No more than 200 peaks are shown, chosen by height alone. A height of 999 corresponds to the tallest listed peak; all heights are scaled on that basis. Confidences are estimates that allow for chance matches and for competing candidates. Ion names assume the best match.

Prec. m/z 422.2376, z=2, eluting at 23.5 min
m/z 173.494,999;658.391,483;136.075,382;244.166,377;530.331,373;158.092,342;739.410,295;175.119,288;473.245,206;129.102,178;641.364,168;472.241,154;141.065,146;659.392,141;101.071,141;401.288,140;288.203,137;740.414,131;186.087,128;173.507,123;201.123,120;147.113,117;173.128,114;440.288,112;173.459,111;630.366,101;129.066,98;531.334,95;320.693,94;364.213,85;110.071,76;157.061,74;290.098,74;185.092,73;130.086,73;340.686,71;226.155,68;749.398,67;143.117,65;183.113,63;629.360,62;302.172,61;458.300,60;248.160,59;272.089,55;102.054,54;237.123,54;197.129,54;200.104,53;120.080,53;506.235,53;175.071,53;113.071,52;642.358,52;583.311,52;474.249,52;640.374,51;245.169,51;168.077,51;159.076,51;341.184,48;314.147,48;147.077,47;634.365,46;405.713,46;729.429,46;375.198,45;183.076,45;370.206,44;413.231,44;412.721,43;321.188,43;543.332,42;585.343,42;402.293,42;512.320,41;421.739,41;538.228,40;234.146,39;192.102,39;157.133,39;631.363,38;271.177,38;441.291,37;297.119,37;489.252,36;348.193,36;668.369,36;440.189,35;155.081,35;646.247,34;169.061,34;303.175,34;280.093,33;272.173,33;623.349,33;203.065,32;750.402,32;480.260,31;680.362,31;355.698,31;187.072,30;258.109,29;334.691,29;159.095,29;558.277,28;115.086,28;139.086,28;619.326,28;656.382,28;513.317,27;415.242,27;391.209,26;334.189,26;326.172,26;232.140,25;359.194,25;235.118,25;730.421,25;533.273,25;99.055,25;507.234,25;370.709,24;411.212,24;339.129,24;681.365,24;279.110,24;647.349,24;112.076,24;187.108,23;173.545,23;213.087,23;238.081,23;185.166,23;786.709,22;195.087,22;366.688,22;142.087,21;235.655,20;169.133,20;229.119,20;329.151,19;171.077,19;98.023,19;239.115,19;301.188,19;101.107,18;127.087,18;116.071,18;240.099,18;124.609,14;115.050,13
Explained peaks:
- 101.071: Imm-Q
- 102.054: Imm-E
- 158.092: a(2)
- 159.095: a(2) iso1
- 168.077: b(2)-H2O
- 169.061: b(2)-NH3
- 175.119: y(1)
- 186.087: b(2)
- 271.177: y(2)-NH3
- 288.203: y(2)
- 297.119: b(3)-NH3
- 314.147: b(3)
- 320.693: y(5)-H2O^2+
- 321.188: y(5)-NH3^2+
- 401.288: y(3)
- 402.293: y(3) iso1
- 413.231: precursor-H2O^2+
- 512.320: y(4)-H2O
- 530.331: y(4)
- 531.334: y(4) iso1
- 640.374: y(5)-H2O
- 641.364: y(5)-NH3
- 658.391: y(5)
- 659.392: y(5) iso1
- 729.429: y(6)
Potential peptides:
* NAQEILR - 99%
Mods: none; Calculated mass: 842.4610 Da; Precursor error: -0.4 ppm; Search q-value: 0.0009; Neutral mass: 842.461 Da; Order not fixed by the main ion series: none

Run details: The sample comes from Sus scrofa. Recorded for this sample: material: vocal fold; treatment: decellularized. Peptides were produced with trypsin as the protease. Instrument = Orbitrap Fusion.